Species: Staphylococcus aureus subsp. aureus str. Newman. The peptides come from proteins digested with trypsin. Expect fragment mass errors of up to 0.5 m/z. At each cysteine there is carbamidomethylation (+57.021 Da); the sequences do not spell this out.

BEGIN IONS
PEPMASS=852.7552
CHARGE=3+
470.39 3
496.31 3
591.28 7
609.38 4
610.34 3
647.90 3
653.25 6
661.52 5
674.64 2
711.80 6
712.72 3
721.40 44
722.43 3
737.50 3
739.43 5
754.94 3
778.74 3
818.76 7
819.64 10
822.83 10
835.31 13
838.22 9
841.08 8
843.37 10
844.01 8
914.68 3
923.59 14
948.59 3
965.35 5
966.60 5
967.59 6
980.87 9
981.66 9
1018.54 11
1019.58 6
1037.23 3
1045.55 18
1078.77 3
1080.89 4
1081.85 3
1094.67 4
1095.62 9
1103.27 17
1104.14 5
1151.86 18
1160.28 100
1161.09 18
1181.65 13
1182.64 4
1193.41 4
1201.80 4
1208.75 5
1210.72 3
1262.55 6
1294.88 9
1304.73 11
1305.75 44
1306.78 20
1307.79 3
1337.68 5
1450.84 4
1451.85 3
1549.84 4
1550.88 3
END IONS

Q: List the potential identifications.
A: TK[Label:13C(6)15N(2)]NDEDYSSTILYNNEK[Label:13C(6)15N(2)]ELQK[Label:13C(6)15N(2)] [99%]

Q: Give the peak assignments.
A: [(647.90, "y10^2+"), (661.52, "y5"), (721.40, "b18^3+"), (754.94, "y12^2+"), (923.59, "y15^2+"), (948.59, "b16^2+"), (980.87, "y16^2+"), (1018.54, "y8"), (1019.58, "y8 isotope"), (1045.55, "y17^2+"), (1103.27, "y18^2+"), (1160.28, "y19^2+"), (1181.65, "y9"), (1182.64, "y9 isotope"), (1201.80, "b20^2+"), (1262.55, "b11"), (1294.88, "y10")]